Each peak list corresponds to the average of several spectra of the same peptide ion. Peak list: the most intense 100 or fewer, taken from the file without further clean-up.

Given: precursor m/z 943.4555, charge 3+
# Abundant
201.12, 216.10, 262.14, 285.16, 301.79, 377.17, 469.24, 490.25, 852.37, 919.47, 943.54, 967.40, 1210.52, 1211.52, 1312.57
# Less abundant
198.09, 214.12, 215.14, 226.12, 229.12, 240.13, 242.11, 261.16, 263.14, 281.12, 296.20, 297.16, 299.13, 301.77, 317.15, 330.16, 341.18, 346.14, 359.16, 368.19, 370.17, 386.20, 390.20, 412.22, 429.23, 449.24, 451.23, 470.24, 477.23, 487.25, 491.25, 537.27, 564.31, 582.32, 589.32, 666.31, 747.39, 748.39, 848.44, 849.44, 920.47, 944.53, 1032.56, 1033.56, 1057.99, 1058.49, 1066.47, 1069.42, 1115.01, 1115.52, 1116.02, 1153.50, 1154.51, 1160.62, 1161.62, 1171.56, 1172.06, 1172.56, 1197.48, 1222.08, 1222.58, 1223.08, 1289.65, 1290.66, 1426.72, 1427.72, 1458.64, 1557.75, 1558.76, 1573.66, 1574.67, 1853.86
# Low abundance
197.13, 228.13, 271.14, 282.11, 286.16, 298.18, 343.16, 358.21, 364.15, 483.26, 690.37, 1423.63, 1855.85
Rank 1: AVNTTLNGGEQWMHEGAIATGTVIN(+0.98)DK (prob. 99%)
Molecular formula: C120H190N34O43S
Bond coverage: 18 of 26
From protein: Antigen 43 (flu, P39180)
Protein's organism: Escherichia coli
Stretches of unproven order: A1-N3, G8-W12, G16-A17, D26-K27
Fragment ions: 197.13: internal TL-H2O; 198.09: internal NT-H2O; 201.12: internal TV; 214.12: internal VN; 215.14: internal TL; 216.10: internal NT; 228.13: internal LN; 229.12: internal IN(+0.98); 262.14: y2; 263.14: y2 isotope; 285.16: b3; 286.16: b3 isotope; 299.13: internal NTT-H2O; 317.15: internal NTT; 358.21: a4; 359.16: y3-H2O; 368.19: b4-H2O; 377.17: y3; 386.20: b4; 429.23: internal TVIN(+0.98); 469.24: b5-H2O; 470.24: b5-H2O isotope; 487.25: b5; 490.25: y4; 491.25: y4 isotope; 582.32: b6-H2O; 589.32: y5; 690.37: y6; 747.39: y7; 748.39: y7 isotope; 848.44: y8; 849.44: y8 isotope; 919.47: y9; 920.47: y9 isotope; 1032.56: y10; 1033.56: y10 isotope; 1057.99: y20²⁺; 1058.49: y20²⁺ isotope; 1115.01: y21²⁺; 1115.52: y21²⁺ isotope; 1116.02: y21²⁺ 2nd isotope; 1160.62: y12; 1161.62: y12 isotope; 1171.56: y22²⁺; 1172.06: y22²⁺ isotope; 1172.56: y22²⁺ 2nd isotope; 1222.08: y23²⁺; 1222.58: y23²⁺ isotope; 1223.08: y23²⁺ 2nd isotope; 1289.65: y13; 1290.66: y13 isotope; 1426.72: y14; 1427.72: y14 isotope; 1557.75: y15; 1558.76: y15 isotope

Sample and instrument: The sample was prepared from Escherichia coli. Fragmentation by HCD.